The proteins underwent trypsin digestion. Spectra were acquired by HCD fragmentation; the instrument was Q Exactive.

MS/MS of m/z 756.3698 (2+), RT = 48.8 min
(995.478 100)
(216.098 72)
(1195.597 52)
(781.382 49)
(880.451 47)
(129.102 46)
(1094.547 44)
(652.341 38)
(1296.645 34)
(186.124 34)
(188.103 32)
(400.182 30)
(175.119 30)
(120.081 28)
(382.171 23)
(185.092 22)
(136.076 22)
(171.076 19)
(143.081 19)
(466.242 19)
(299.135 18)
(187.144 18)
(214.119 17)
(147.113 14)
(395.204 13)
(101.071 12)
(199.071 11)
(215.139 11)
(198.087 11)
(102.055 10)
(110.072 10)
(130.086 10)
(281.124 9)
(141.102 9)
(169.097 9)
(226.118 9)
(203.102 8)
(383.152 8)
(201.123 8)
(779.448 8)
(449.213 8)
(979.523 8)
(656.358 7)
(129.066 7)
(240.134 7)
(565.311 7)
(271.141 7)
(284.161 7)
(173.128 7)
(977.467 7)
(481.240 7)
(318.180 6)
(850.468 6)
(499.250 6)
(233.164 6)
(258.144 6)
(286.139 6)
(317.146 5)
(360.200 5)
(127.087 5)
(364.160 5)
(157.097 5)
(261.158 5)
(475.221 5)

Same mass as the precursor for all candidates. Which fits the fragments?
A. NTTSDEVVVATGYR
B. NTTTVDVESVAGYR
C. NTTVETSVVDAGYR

B, NTTTVDVESVAGYR. Matched b and y ions by option: 6 for A, 13 for B and 7 for C.

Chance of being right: 0.99
Peaks accounted for: 175.12 y1, 395.20 y3, 466.24 y4, 565.31 y5, 652.34 y6, 781.38 y7, 880.45 y8, 995.48 y9, 1094.55 y10, 1195.60 y11, 1296.65 y12, 216.10 b2, 317.15 b3, 449.21 y4-NH3, 977.47 y9-H2O, 198.09 b2-H2O, 199.07 b2-NH3, 299.14 b3-H2O, 400.18 b4-H2O, 499.25 b5-H2O, 188.10 a2, 101.07 int. AG-CO, 129.07 int. AG, 173.13 int. TV-CO, 185.09 int. TT-H2O, 201.12 int. TV, 203.10 int. TT, 240.13 int. SVA-H2O, 258.14 int. SVA, 102.06 E immonium, 136.08 Y immonium